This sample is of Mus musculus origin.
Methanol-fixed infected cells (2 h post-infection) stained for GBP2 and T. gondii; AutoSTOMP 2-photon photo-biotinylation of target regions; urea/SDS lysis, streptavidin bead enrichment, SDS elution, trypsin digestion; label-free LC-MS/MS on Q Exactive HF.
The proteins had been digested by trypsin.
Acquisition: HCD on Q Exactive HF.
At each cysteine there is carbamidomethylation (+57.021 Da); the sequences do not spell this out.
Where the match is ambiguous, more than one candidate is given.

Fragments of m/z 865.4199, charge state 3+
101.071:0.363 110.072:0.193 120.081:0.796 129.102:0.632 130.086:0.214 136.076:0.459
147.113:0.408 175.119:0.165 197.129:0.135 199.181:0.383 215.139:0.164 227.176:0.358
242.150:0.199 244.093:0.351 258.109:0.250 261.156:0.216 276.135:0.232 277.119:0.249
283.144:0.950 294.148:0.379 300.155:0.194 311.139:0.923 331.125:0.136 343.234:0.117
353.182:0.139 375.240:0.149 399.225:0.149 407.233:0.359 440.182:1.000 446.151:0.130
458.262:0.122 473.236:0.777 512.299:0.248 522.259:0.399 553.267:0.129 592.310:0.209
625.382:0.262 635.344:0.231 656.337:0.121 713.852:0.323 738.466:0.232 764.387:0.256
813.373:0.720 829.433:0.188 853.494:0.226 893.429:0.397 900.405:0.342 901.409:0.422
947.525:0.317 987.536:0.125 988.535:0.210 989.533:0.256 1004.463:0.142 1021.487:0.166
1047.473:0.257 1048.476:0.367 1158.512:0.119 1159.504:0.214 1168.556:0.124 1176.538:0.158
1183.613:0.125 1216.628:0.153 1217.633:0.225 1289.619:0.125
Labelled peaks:
  147.113 y1 +K
  294.148 y2 +M[Oxidation]
  407.233 y3 +L
  522.259 y4 +D
  635.344 y5 +L
  764.387 y6 +E
  893.429 y7 +E
  1021.487 y8 +Q
  1168.556 y9 +F
  375.240 b3 +KFV
  512.299 b4 +H
  625.382 b5 +L
  738.466 b6 +L
  853.494 b7 +D
  1183.613 b10 +QSD
  592.310 b10^2
  656.337 b11^2 +Q
  713.852 b12^2 +D
  129.102 y1-18
  130.086 y1-17
  277.119 y2-17
  343.234 y3-64
  458.262 y4-64
  829.433 y7-64
  1004.463 y8-17
  331.125 int DQS
  446.151 int DQSD
  101.071 Q immonium
  110.072 H immonium
  120.081 F immonium
Ranking: {"KFVHLLDQSDQDFQEELDLM[Oxidation]K": "99%"}
Molecular formula: C114H176N28O39S | Calculated monoisotopic mass: 2593.2370 Da | Precursor error: +0.3 ppm | Bond coverage: 16 of 20 | Precursor neutral mass: 2593.238 Da | Residues whose order the peaks leave open: K1-V3, Q8-D10
Probable co-eluting peptide: YFEIQFSPGGEPDGGK, charge 2, m/z 864.40; its peaks: y3 261.156, b2 311.139, b3 440.182, y5 473.236, b4 553.267, y9 813.373, y10 900.405, y11 1047.473